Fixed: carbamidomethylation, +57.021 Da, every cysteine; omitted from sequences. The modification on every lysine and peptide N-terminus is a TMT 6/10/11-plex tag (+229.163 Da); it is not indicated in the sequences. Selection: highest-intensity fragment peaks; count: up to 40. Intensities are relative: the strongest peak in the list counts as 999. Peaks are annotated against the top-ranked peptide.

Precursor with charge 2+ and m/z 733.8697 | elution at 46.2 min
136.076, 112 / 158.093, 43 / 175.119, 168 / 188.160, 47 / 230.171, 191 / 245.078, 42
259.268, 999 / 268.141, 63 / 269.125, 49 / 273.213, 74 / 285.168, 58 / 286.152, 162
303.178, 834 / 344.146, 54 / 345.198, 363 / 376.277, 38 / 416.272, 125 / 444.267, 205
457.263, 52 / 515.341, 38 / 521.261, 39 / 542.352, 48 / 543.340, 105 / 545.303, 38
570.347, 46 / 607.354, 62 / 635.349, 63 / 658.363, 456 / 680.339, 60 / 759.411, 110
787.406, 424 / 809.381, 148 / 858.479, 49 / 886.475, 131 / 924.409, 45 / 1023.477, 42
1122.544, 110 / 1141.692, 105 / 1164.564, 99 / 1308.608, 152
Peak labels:
136.076 → Imm-Y
158.093 → y1-NH3
175.119 → y1
230.171 → tag ion
245.078 → DE internal
285.168 → y2-H2O
286.152 → y2-NH3
303.178 → y2
344.146 → VDE internal
345.198 → b1
416.272 → a2
444.267 → b2
515.341 → a3
543.340 → b3
658.363 → b4
680.339 → y5
759.411 → a5
787.406 → b5
809.381 → y6
858.479 → a6
886.475 → b6
924.409 → y7
1023.477 → y8
1122.544 → y9
1164.564 → b8
Best candidate: DVVDEVYDQR
Certainty: very high
Elemental formula: C60[13C]4H100N15[15N]O23
Intensity explained: 69%
Bond coverage: 8 of 9
Protein: Transcription termination/antitermination protein NusA (nusA, P32727)
Residues: 63-72
Species: Bacillus subtilis
Measured neutral mass: 1465.725 Da
Residues whose order the peaks leave open: Y7-D8

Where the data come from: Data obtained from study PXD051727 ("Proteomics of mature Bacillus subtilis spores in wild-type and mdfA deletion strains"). The sample was prepared from Bacillus subtilis PY79. Recorded for this sample: strain: PY79; material: mature spores; extract: high pH reversed-phase peptide fraction; fraction: 1. Proteolysis was carried out with trypsin. Spectra from Orbitrap Fusion.